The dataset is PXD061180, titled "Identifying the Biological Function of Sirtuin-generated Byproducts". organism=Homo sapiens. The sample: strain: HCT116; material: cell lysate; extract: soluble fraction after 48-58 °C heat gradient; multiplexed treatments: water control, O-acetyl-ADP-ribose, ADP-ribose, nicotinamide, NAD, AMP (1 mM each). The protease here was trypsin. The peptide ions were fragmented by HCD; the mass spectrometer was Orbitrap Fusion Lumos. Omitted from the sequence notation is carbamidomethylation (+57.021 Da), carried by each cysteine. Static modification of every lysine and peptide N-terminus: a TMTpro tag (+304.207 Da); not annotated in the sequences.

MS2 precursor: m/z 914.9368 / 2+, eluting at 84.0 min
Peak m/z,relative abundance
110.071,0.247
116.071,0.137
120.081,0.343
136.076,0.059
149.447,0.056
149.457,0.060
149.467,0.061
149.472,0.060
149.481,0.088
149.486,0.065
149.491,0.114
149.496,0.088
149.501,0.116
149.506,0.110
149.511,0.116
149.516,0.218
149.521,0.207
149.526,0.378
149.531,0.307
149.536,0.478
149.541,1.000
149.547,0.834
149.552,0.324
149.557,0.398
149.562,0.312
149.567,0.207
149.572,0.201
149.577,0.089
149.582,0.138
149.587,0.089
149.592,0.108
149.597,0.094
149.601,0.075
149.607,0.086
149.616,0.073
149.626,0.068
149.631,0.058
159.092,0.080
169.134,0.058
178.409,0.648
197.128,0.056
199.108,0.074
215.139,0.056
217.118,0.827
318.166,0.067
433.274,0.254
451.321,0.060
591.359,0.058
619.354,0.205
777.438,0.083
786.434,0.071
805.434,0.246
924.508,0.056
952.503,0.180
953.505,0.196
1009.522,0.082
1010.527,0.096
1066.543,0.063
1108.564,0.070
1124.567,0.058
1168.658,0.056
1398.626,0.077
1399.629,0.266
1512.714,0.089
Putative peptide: QWWFGGGCDLTPT - 0.99
Modified residues: only the fixed ones; Monoisotopic mass: 1827.8575 Da; Precursor mass error: +0.8 ppm; Intensity explained: 26%; Organism: Homo sapiens; Termini: one end was not made by the enzyme; Residues whose order the peaks leave open: G7-D9, P12-T13
Fragment matches:
| m/z | ion |
|---|---|
| 217.118 | y2 +PT |
| 318.166 | y3 +T |
| 433.274 | b1 +Q |
| 619.354 | b2 +W |
| 805.434 | b3 +W |
| 952.503 | b4 +F |
| 1009.522 | b5 +G |
| 1066.543 | b6 +G |
| 1398.626 | b9 +GCD |
| 199.108 | y2-H2O |
| 591.359 | a2 |
| 777.438 | a3 |
| 924.508 | a4 |
| 120.081 | Imm-F |
| 159.092 | Imm-W |
| 953.505 | b4 isotope |
| 1010.527 | b5 isotope |